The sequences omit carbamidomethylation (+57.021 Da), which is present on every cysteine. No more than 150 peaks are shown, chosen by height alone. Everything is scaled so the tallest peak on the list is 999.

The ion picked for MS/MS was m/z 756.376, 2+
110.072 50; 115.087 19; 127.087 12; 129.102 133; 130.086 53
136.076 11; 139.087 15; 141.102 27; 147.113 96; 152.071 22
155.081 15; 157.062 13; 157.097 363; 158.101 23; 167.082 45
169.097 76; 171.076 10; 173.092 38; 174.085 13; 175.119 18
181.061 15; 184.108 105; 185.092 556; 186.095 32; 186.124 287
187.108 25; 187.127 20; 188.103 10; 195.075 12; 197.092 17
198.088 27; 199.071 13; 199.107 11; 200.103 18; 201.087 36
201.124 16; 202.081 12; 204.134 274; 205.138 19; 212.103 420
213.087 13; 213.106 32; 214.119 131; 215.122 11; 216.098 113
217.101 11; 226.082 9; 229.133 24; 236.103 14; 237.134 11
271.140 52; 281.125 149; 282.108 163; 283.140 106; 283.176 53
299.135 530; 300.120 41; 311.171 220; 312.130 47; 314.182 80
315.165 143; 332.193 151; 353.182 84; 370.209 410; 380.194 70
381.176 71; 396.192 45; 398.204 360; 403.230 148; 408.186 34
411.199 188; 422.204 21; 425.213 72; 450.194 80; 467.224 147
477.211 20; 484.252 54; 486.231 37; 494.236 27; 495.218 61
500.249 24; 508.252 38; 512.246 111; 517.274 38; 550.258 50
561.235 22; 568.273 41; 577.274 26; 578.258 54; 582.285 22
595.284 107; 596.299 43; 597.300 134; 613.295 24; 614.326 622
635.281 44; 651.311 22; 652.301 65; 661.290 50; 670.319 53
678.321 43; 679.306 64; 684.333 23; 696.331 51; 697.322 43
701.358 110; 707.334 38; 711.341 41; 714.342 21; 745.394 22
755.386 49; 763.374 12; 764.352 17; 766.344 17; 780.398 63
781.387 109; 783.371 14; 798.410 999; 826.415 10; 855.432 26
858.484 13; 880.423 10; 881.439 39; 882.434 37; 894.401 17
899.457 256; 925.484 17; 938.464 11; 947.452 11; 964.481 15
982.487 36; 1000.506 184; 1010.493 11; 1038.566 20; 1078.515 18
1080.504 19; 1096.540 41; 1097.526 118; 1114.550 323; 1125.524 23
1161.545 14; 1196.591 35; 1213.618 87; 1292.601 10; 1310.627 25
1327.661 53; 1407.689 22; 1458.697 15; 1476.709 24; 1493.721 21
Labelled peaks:
y1+ +K	147.113
y2+ +G	204.134
y3+ +Q	332.193
y4+ +A	403.230
y5+ +N	517.274
y6+ +P	614.326
y7+ +S	701.358
y8+ +P	798.410
y9+ +T	899.457
y10+ +T	1000.506
y11+ +N	1114.550
y12+ +V	1213.618
y13+ +N	1327.661
b2+ +SP	185.092
b3+ +N	299.135
b4+ +V	398.204
b5+ +N	512.246
b6+ +T	613.295
b7+ +T	714.342
y1-H2O+	129.102
y1-NH3+	130.086
y2-H2O+	186.124
y2-NH3+	187.108
y3-H2O+	314.182
y3-NH3+	315.165
y5-NH3+	500.249
y6-NH3+	597.300
y7-NH3+	684.333
y8-H2O+	780.398
y8-NH3+	781.387
y10-H2O+	982.487
y11-H2O+	1096.540
y11-NH3+	1097.526
y12-NH3+	1196.591
y13-NH3+	1310.627
y14-NH3+	1407.689
b2-H2O+	167.082
b3-H2O+	281.125
b3-NH3+	282.108
b4-H2O+	380.194
b4-NH3+	381.176
b5-H2O+	494.236
b5-NH3+	495.218
b6-H2O+	595.284
b7-H2O+	696.331
b7-NH3+	697.322
b9-H2O+	880.423
a2+	157.097
a3+	271.140
a4+	370.209
a5+	484.252
internal-PN-CO	184.108
internal-NT-CO	188.103
internal-NT-H2O	198.088
internal-TP	199.107
internal-AQ	200.103
internal-PN	212.103
internal-NV	214.119
internal-NT	216.098
internal-PNA	283.140
internal-PNV	311.171
internal-PNAQ	411.199
internal-PNVN	425.213
internal-PSPNA	467.224
a2+ isotope	158.101
b2+ isotope	186.095
y2-H2O+ isotope	187.127
y2+ isotope	205.138
internal-PN isotope	213.106
internal-NV isotope	215.122
internal-NT isotope	217.101
Possible sequences: {"SPNVNTTPSPNAQGK": "99%"}
Mods: none | Chemical formula: C62H102N20O24 | Calculated mass: 1510.7376 Da | Backbone bonds with an ion: 13 of 14 | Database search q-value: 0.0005 | Protein: Uncharacterized protein LOC126912158 (LOC126912158, A0A9R0E4K8) | Measured neutral mass: 1510.737 Da | Residues whose order the peaks leave open: S1-P2

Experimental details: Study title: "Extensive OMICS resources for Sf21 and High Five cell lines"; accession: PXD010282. The study covers Spodoptera frugiperda and Trichoplusia ni. Experimental condition: strain: Sf21; material: cells; extract: tryptic peptides, high pH reversed-phase prefractionated; method: MaxQuant Andromeda peak list, HCD FTMS. Cleaved with trypsin. Peaks come from MaxQuant's processed lists, in which most multiply charged fragments are given as 1+.